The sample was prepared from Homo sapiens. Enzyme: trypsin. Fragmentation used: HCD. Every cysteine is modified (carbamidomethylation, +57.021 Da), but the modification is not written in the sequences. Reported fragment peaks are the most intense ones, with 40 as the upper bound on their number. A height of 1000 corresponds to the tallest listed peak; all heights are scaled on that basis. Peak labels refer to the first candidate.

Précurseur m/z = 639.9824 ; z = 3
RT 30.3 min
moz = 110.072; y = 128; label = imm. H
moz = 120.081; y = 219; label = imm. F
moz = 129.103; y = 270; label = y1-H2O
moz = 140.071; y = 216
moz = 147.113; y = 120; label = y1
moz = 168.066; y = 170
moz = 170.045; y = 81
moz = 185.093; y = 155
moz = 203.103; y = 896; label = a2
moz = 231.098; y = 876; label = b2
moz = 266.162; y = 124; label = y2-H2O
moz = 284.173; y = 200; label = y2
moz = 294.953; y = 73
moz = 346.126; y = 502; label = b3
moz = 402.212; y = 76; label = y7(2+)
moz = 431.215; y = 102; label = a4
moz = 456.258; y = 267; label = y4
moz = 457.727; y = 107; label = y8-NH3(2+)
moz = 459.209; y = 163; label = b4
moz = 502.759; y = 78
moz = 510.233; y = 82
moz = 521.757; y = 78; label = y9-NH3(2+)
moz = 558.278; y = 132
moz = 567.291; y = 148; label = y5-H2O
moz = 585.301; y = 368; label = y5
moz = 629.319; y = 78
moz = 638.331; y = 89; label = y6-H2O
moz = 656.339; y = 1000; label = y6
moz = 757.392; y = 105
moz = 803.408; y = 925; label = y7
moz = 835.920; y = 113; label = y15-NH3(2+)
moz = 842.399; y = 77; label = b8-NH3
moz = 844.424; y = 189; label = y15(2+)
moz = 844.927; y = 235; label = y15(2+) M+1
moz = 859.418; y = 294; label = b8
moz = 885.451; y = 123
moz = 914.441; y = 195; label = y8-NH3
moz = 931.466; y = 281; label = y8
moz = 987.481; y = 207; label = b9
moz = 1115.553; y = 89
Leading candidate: TEDLKNSAQQFAETAHK
Match confidence: 99%
Formula: C81H128N24O30; Monoisotopic mass: 1916.9228 Da; Explained intensity: 86%; Cleavages seen: 11 of 16; From protein: Syntaxin-binding protein 6 (STXBP6, Q8NFX7); Protein positions: 187-203